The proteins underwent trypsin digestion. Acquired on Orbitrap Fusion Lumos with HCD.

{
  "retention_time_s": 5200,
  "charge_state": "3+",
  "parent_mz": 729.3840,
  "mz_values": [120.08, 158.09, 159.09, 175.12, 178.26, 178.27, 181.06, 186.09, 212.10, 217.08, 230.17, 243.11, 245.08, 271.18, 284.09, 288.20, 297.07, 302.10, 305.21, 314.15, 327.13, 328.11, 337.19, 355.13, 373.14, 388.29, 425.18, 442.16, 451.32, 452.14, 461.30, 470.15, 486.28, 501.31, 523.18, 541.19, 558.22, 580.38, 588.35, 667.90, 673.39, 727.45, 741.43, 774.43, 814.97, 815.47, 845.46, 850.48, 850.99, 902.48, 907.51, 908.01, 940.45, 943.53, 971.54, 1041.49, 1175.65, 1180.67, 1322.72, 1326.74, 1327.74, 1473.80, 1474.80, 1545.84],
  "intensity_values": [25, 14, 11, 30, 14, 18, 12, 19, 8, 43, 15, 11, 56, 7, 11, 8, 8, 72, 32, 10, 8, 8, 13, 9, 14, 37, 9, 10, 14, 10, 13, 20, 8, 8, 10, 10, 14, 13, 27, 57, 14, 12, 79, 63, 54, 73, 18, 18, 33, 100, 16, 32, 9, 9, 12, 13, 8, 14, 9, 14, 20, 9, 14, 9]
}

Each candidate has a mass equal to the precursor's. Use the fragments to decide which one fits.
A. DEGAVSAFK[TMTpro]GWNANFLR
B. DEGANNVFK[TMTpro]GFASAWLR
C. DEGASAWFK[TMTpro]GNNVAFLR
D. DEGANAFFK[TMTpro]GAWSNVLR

Best fit: D

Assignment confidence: almost certain
Fragment annotation:
m/z 175.12: y1
m/z 288.20: y2
m/z 501.31: y4
m/z 588.35: y5
m/z 774.43: y6
m/z 845.46: y7
m/z 902.48: y8
m/z 667.90: y9++
m/z 741.43: y10++
m/z 814.97: y11++
m/z 850.48: y12++
m/z 907.51: y13++
m/z 971.54: y15++
m/z 245.08: b2
m/z 302.10: b3
m/z 373.14: b4
m/z 558.22: b6
m/z 158.09: y1-NH3
m/z 271.18: y2-NH3
m/z 284.09: b3-H2O
m/z 355.13: b4-H2O
m/z 470.15: b5-NH3
m/z 541.19: b6-NH3
m/z 217.08: a2
m/z 186.09: int(AN)
m/z 243.11: int(GAN)
m/z 314.15: int(GANA)
m/z 580.38: int(FK[TMTpro])
m/z 727.45: int(FFK[TMTpro])
m/z 120.08: imm(F)
m/z 159.09: imm(W)
m/z 305.21: tag ion
m/z 815.47: y11++ 13C
m/z 850.99: y12++ 13C
m/z 908.01: y13++ 13C